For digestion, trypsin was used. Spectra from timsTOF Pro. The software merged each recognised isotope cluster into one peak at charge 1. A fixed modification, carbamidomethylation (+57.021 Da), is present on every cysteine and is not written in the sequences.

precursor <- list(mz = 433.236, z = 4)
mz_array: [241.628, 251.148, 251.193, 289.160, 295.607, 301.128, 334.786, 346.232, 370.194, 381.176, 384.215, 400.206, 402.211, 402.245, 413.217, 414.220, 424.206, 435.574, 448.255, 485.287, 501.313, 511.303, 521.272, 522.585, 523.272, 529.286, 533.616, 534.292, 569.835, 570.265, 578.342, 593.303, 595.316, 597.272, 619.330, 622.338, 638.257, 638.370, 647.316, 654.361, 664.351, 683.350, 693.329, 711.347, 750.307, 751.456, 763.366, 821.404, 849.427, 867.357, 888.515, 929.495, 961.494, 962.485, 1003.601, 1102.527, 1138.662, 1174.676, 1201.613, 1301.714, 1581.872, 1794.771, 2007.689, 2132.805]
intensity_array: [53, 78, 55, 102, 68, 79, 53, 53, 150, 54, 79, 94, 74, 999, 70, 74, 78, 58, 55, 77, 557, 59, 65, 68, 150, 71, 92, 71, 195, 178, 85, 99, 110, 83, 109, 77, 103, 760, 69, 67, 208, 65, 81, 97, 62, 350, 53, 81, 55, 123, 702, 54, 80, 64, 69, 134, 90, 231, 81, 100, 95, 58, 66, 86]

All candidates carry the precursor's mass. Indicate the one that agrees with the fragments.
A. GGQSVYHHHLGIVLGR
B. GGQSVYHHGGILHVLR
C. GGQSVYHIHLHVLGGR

The answer is GGQSVYHIHLHVLGGR, option C.

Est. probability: 99%
Matched peaks: 251.148 = internal HI, 289.160 = y3, 301.128 = internal YH, 402.245 = y4, 501.313 = y5, 569.835 = y10(2+), 638.370 = y6, 751.456 = y7, 888.515 = y8, 1138.662 = y10, 1301.714 = y11